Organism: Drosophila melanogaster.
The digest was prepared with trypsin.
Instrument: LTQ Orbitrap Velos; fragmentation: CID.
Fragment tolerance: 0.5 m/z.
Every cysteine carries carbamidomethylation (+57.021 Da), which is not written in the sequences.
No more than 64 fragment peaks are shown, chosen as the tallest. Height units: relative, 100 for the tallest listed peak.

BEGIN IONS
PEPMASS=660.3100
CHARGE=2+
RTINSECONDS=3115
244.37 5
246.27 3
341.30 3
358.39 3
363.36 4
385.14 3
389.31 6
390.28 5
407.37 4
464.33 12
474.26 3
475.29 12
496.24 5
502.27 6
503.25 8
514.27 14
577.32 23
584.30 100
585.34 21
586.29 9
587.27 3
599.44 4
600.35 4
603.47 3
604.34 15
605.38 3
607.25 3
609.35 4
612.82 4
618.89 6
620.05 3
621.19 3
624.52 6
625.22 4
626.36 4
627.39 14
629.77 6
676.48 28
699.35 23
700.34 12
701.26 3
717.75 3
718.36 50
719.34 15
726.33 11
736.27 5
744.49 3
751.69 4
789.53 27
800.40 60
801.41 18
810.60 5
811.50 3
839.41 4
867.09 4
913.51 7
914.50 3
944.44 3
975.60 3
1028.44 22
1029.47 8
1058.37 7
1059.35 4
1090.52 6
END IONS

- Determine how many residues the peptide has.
  11 amino acid residues.

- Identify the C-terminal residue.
  K, that is, lysine.

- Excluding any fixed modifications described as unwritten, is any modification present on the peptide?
  None.

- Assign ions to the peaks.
  y5: 584.30
y6 +D: 699.35
y7 +T: 800.40
y8 +I: 913.51
y9 +D: 1028.44
b6: 736.27
b4-H2O: 502.27
b4-NH3: 503.25
b5-NH3: 604.34
b6-H2O: 718.36
b8-H2O: 944.44
b9-H2O: 1058.37
y5 iso1: 585.34
b5-NH3 iso1: 605.38
y6 iso1: 700.34
y7 iso1: 801.41
y8 iso1: 914.50
y9 iso1: 1029.47

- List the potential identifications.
  QYDITDPENPK
Match confidence: 99%

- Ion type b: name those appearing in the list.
  b6.

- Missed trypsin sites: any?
  Count: 0.

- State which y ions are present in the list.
  y5, y6, y7, y8 and y9.